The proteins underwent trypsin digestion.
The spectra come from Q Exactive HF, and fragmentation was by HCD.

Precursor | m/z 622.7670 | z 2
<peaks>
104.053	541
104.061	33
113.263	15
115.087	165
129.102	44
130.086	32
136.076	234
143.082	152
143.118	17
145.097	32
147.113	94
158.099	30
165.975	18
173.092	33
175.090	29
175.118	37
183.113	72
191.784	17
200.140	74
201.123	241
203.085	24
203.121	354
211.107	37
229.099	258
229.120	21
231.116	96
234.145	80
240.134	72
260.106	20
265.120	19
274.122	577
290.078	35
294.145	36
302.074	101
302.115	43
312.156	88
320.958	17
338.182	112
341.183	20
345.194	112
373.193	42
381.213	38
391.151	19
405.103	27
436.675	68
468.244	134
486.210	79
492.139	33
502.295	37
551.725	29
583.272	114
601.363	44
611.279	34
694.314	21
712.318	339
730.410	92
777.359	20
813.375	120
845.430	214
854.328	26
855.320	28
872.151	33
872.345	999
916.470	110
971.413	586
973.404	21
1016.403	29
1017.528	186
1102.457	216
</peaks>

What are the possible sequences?
AAMVC[Carbamidomethyl]EDSFSK, confident

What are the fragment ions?
872.345	y7
971.413	y8
274.122	b3
104.053	imm. M
203.121	internal-MV-CO
712.318	y6
1102.457	y9
115.087	a2
143.082	b2
468.244	y4
583.272	y5
345.194	a4
231.116	internal-MV
147.113	y1
234.145	y2
486.210	y8++
436.675	y7++
129.102	y1-H2O
373.193	b4
381.213	y3
290.078	internal-C[Carbamidomethyl]E
492.139	internal-C[Carbamidomethyl]EDS
130.086	y1-NH3
175.090	internal-AM-CO
551.725	y9++
855.320	y7-NH3
854.328	y7-H2O
203.085	internal-AM
260.106	internal-VC[Carbamidomethyl]
Another precursor seems to contribute: EVTADEVNAAVK (2+, m/z 623.32): b2 229.120, y5 502.295, y6 601.363, y7 730.410, y9 916.470, y10 1017.528